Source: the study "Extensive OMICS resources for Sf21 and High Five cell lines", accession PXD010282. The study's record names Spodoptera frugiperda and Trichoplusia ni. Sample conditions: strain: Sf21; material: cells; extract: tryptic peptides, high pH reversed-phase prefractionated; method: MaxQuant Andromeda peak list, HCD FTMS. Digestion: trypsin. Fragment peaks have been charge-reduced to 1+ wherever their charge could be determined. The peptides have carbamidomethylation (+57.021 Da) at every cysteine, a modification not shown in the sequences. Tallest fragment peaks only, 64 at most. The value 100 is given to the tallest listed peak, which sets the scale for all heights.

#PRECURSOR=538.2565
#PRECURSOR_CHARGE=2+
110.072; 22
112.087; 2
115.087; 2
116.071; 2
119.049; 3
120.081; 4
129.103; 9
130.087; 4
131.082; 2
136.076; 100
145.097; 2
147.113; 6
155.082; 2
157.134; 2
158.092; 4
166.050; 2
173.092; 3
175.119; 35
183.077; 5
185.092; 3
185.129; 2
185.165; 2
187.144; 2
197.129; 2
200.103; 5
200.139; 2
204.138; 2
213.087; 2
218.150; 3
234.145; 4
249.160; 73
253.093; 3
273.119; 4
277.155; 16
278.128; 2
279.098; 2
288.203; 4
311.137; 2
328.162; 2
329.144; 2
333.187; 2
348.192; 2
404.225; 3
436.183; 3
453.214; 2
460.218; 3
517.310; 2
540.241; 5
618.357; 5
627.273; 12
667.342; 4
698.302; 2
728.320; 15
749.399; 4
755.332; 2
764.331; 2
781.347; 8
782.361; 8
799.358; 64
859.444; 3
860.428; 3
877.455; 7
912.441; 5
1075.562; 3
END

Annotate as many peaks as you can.
* 175.119 = y(1)
* 453.214 = y(3)
* 540.241 = y(4)
* 627.273 = y(5)
* 728.320 = y(6)
* 799.358 = y(7)
* 912.441 = y(8)
* 277.155 = b(2)
* 348.192 = b(3)
* 158.092 = y(1)-NH3
* 273.119 = y(2)-NH3
* 436.183 = y(3)-NH3
* 781.347 = y(7)-H2O
* 249.160 = a(2)
* 145.097 = int. AT-CO
* 155.082 = int. AT-H2O
* 157.134 = int. IA-CO
* 173.092 = int. AT
* 185.129 = int. IA
* 279.098 = int. YD
* 112.087 = Imm-R-NH3
* 136.076 = Imm-Y

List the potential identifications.
YIATSSYDR [high, 99%]